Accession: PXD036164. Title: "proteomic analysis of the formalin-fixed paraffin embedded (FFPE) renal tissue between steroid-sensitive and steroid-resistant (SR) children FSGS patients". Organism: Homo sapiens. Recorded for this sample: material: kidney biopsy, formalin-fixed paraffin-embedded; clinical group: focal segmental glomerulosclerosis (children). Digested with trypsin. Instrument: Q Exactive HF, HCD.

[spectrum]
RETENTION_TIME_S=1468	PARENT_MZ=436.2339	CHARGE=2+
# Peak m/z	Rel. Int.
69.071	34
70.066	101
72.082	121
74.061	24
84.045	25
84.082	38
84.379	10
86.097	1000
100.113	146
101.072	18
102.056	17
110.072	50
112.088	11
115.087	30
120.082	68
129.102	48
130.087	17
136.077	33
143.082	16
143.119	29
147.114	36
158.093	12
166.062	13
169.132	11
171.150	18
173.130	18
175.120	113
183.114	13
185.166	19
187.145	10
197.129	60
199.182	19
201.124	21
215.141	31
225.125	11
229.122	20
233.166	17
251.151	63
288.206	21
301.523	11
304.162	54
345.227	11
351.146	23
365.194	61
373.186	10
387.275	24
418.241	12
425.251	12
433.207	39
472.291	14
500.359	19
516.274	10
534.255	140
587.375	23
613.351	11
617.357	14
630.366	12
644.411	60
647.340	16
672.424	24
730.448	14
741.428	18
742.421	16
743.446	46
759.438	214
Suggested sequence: (-17.03)-QLITEER
Confidence: secure, 99%
Also possible: n/a
Monoisotopic mass: 870.4447 Da | Error: +9.8 ppm | Intensity explained: 49% | Bonds covered: 5 of 6 | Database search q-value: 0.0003 | Species: Homo sapiens | Precursor neutral mass: 870.453 Da | Residues the ladder does not order: Q1-L2
Annotated peaks: T immonium = 74.061 | a1 = 84.045 | L/I immonium = 86.097 | Q immonium = 101.072 | E immonium = 102.056 | R-NH3 immonium = 112.088 | y1-NH3 = 158.093 | y1 = 175.120 | internal IT-CO = 187.145 | a2 = 197.129 | internal IT = 215.141 | b2 = 225.125 | y2 = 304.162 | y3 = 433.207 | y4 = 534.255 | y5 = 647.340 | y6-H2O = 742.421